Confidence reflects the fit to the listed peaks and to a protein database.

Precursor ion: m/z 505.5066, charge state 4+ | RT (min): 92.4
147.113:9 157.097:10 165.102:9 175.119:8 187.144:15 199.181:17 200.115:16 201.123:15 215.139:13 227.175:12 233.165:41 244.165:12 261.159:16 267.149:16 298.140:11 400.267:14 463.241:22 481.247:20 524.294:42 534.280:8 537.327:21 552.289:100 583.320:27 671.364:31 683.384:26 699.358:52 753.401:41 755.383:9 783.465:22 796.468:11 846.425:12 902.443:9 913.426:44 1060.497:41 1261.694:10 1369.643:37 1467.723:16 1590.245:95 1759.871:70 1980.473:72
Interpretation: [Carbamyl]-RPPSAFFLFC[Carbamidomethyl]SEHRPK
Conf.: very likely
Could also be: nothing close
Modifications: carbamylation on the N-terminus and carbamidomethylation on C10
Calculated monoisotopic mass: 2017.9945 Da
Bonds covered: 12 of 15
Observed mass: 2017.997 Da
Order not shown by the fragments: P2-S4, S11-E12
Ion assignments:
147.113 9 y1+
157.097 10 ?
165.102 9 ?
175.119 8 ?
187.144 15 ?
199.181 17 ?
200.115 16 b1+
201.123 15 ?
215.139 13 ?
227.175 12 ?
233.165 41 ?
244.165 12 y2+
261.159 16 ?
267.149 16 ?
298.140 11 ?
400.267 14 y3+
463.241 22 b4-H2O+
481.247 20 b4+
524.294 42 a5+
534.280 8 b5-H2O+
537.327 21 y4+
552.289 100 b5+
583.320 27 ?
671.364 31 a6+
683.384 26 ?
699.358 52 b6+
753.401 41 y6+
755.383 9 ?
783.465 22 ?
796.468 11 ?
846.425 12 b7+
902.443 9 ?
913.426 44 y7+
1060.497 41 y8+
1261.694 10 ?
1369.643 37 ?
1467.723 16 y11+
1590.245 95 ?
1759.871 70 ?
1980.473 72 ?

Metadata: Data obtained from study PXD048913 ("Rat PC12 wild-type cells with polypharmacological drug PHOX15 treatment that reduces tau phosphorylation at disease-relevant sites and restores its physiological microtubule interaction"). The sample was prepared from Rattus norvegicus. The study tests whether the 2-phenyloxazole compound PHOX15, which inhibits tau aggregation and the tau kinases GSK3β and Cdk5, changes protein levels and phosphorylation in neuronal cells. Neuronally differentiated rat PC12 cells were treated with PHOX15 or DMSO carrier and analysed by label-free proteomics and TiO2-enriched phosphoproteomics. Digestion of the proteins employed trypsin. Which instrument? Q Exactive.